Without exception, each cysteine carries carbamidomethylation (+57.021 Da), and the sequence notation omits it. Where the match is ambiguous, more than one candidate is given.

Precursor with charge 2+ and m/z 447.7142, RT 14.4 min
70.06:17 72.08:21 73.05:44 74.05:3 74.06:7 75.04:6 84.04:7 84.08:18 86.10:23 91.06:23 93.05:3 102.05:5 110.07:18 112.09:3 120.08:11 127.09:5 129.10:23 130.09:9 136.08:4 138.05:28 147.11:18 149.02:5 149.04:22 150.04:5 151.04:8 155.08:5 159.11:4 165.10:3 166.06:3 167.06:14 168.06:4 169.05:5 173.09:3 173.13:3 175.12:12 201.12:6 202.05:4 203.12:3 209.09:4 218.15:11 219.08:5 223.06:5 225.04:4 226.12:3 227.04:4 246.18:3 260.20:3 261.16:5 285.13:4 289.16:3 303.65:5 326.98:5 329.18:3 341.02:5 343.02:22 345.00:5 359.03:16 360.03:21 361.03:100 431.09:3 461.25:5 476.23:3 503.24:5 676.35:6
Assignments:
84.04	immonium E-18
84.08	immonium K-17
86.10	immonium L/I
102.05	immonium E
129.10	y1-18
130.09	y1-17
147.11	y1
155.08	b2-64
201.12	y2-17
218.15	y2
219.08	b2
329.18	y3-18
476.23	y4
676.35	y6
Candidate peptides:
- AM(+15.99)SLEEAK (confidence 0.90)
Formula: C36H63N9O15S
Calculated monoisotopic mass: 893.4164 Da
Explained intensity: 21%
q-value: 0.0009
Measured neutral mass: 893.414 Da
Residues whose order the peaks leave open: A1-M2, S3-L4

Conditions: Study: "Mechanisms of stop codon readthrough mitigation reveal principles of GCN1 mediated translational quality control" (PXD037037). Species listed for the study: Caenorhabditis elegans and Homo sapiens. Digestion of the proteins employed trypsin. Instrument: Q Exactive HF, HCD.